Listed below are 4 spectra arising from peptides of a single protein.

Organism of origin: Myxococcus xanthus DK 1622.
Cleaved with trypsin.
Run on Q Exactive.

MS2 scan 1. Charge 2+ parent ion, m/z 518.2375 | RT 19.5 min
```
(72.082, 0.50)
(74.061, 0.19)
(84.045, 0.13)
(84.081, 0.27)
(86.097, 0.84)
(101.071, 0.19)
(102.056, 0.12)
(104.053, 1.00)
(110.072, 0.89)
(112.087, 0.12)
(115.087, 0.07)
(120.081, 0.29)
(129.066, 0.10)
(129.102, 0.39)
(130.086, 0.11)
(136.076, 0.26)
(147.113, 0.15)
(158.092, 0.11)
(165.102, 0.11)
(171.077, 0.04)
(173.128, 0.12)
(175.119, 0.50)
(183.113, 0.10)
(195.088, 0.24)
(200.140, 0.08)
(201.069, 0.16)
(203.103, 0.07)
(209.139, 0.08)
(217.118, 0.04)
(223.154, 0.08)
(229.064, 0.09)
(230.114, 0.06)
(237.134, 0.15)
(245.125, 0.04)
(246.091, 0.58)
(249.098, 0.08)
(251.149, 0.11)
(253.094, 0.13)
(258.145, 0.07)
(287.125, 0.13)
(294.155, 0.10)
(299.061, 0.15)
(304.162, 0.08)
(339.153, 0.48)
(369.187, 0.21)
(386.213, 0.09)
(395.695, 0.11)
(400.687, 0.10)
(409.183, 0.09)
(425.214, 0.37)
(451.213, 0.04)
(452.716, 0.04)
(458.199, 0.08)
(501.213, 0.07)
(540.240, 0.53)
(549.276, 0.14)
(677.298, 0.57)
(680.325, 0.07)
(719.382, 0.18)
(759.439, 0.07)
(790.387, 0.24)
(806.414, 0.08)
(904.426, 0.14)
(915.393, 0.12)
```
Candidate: MNLHDYSR
Conf.: 0.99
Assigned peaks: 104.053 = imm(M) | 110.072 = imm(H) | 86.097 = imm(L/I) | 246.091 = b(2)+ | 677.298 = y(5)+ | 540.240 = y(4)+ | 175.119 = y(1)+ | 339.153 = y(5)++ | 425.214 = y(3)+ | 136.076 = imm(Y) | 790.387 = y(6)+ | 904.426 = y(7)+ | 253.094 = HD internal | 112.087 = imm(R-NH3) | 251.149 = LH internal | 395.695 = y(6)++ | 158.092 = y(1)-NH3+ | 229.064 = b(2)-NH3+ | 223.154 = LH-CO internal | 452.716 = y(7)++ | 245.125 = y(2)-NH3+
Probable co-eluting peptide: GATSGIYPNR (2+), giving 129.066 = b(2)+ | 230.114 = b(3)+ | 386.213 = y(3)+ | 549.276 = y(4)+ | 719.382 = y(6)+ | 806.414 = y(7)+

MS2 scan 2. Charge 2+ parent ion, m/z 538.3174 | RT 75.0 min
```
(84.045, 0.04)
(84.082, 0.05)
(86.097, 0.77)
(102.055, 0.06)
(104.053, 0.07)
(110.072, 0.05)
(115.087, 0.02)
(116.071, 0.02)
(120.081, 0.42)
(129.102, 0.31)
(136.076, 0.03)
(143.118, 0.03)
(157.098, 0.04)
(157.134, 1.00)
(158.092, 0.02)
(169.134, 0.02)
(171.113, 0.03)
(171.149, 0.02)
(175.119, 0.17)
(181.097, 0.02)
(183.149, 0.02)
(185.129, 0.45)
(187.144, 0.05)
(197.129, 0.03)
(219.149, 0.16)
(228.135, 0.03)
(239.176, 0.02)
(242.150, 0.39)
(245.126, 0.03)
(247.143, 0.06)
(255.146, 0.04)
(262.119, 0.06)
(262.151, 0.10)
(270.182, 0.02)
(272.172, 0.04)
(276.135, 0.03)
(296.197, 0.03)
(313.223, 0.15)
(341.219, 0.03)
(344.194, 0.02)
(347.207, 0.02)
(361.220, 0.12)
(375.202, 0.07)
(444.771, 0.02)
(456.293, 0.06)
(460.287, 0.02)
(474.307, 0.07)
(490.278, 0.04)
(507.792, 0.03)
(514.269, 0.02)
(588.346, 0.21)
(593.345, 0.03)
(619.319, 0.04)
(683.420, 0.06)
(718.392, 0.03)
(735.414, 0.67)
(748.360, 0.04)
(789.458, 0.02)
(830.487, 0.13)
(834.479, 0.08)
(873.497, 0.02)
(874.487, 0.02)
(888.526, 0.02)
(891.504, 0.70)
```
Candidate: ALGVFNLVSR
Conf.: 0.99
Assigned peaks: 157.134 = a(2)+ | 86.097 = imm(L/I) | 891.504 = y(8)+ | 735.414 = y(6)+ | 185.129 = b(2)+ | 120.081 = imm(F) | 242.150 = b(3)+ | 129.102 = GV-CO internal | 588.346 = y(5)+ | 175.119 = y(1)+ | 219.149 = VF-CO internal | 313.223 = a(4)+ | 361.220 = y(3)+ | 262.151 = y(2)+ | 834.479 = y(7)+ | 474.307 = y(4)+ | 375.202 = FNL internal | 262.119 = FN internal | 456.293 = y(4)-H2O+ | 247.143 = VF internal | 157.098 = GV internal | 245.126 = y(2)-NH3+ | 718.392 = y(6)-NH3+ | 228.135 = NL internal | 171.113 = LG internal | 143.118 = LG-CO internal | 341.219 = b(4)+ | 344.194 = y(3)-NH3+ | 873.497 = y(8)-H2O+ | 874.487 = y(8)-NH3+ | 158.092 = y(1)-NH3+ | 270.182 = LGV internal

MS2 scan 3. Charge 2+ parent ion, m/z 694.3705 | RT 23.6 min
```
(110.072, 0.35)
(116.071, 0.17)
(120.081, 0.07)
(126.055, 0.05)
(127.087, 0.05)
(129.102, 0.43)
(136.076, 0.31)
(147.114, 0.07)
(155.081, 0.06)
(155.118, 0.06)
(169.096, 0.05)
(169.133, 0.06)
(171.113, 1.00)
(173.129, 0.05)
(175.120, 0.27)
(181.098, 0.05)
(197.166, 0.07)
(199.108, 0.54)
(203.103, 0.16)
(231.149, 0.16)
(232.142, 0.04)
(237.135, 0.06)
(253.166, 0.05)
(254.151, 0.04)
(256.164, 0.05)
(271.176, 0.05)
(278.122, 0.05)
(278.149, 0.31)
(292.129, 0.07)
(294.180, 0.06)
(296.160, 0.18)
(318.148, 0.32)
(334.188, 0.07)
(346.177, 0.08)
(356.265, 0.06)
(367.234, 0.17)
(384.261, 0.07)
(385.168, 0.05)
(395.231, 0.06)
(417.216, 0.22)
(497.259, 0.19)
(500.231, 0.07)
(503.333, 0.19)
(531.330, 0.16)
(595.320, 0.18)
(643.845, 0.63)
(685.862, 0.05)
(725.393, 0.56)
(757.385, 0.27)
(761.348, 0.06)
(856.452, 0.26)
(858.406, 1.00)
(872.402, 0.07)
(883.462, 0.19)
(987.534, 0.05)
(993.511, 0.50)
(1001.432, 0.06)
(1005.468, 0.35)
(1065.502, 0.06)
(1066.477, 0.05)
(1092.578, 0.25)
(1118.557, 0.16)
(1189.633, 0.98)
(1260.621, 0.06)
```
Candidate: TPPVHVTRPAESP
Conf.: 0.99
Assigned peaks: 171.113 = a(2)+ | 1189.633 = y(11)+ | 643.845 = y(12)++ | 199.108 = b(2)+ | 993.511 = y(9)+ | 110.072 = imm(H) | 278.149 = b(3)-H2O+ | 757.385 = y(7)+ | 856.452 = y(8)+ | 1092.578 = y(10)+ | 497.259 = y(9)++ | 595.320 = y(11)++ | 296.160 = b(3)+ | 367.234 = a(4)+ | 116.071 = y(1)+ | 203.103 = y(2)+ | 500.231 = y(5)+ | 334.188 = PVH internal | 294.180 = PPV internal | 237.135 = VH internal | 395.231 = b(4)+ | 181.098 = b(2)-H2O+ | 385.168 = y(4)-H2O+ | 685.862 = parent-NH3++ | 169.096 = PA internal

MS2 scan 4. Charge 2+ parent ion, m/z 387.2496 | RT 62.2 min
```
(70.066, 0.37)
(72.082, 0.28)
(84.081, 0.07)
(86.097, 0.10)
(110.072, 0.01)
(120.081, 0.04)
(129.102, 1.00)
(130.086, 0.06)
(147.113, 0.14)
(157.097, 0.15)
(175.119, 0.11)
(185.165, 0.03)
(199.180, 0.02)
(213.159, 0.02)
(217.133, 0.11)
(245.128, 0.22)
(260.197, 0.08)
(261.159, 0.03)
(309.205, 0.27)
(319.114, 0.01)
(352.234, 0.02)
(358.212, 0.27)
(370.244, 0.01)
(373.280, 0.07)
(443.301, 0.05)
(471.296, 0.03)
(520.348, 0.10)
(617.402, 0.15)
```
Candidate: GVPFLIK
Conf.: 0.99
Assigned peaks: 129.102 = a(2)+ | 70.066 = imm(P) | 72.082 = imm(V) | 309.205 = y(5)++ | 358.212 = PFL internal | 245.128 = PF internal | 157.097 = b(2)+ | 617.402 = y(5)+ | 147.113 = y(1)+ | 217.133 = PF-CO internal | 86.097 = imm(L/I) | 520.348 = y(4)+ | 260.197 = y(2)+ | 84.081 = imm(K-NH3) | 373.280 = y(3)+ | 130.086 = y(1)-NH3+ | 120.081 = imm(F) | 471.296 = PFLI internal | 261.159 = FL internal

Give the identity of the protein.
Amidase family protein (MXAN_2852, Q1D8G0).

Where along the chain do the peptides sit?
MNLHDYSR (1-8), GVPFLIK (69-75), ALGVFNLVSR (359-368), TPPVHVTRPAESP (472-484).

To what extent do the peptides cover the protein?
The protein has 484 residues and they cover 38 of them (8%).